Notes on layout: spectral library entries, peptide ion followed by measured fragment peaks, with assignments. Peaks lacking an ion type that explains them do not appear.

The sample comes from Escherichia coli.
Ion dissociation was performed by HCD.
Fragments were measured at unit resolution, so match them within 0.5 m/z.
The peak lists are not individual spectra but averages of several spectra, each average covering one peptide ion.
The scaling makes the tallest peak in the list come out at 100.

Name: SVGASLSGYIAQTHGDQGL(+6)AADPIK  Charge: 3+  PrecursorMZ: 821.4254
244.16|46 = b3
357.26|5 = y3
487.30|5 = a6
614.39|9 = y6
790.49|16 = y8
791.45|5 = y8 M+1
865.47|8 = b18++
901.54|6 = y9-NH3
918.56|14 = y9
931.21|55 = y18++
974.68|100 = y19++
1074.79|57 = y21++
1090.65|37 = y11
1091.65|20 = y11 M+1
1138.81|37 = y23++
1227.73|31 = y12
1228.71|12 = y12 M+1
1328.68|34 = y13
1329.71|28 = y13 M+1
1439.72|7 = y14-NH3
1456.74|11 = y14
Confidence: 99%

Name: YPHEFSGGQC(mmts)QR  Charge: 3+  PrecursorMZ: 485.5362
136.03|100 = imm(Y)
175.10|21 = y1
233.07|7 = a2
303.19|15 = y2
452.22|88 = y3
453.20|15 = y3 M+1
527.13|11 = b4
563.24|20 = y4-NH3
580.32|26 = y4
581.20|11 = y4 M+1
620.29|11 = y5-NH3
637.30|35 = y5
694.35|33 = y6
695.24|13 = y6 M+1
781.42|10 = y7
875.42|7 = b8
928.45|7 = y8
1057.61|16 = y9
Confidence: 99%

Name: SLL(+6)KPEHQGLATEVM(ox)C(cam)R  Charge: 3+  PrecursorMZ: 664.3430
464.34|3 = y3-H2O
482.26|13 = y3
517.33|17 = a5
710.36|28 = y5
772.60|90 = y13++
811.44|100 = y6 or b7
882.36|62 = y7
896.19|35 = y15++
995.51|13 = y8
1180.54|16 = y10
Confidence: 99%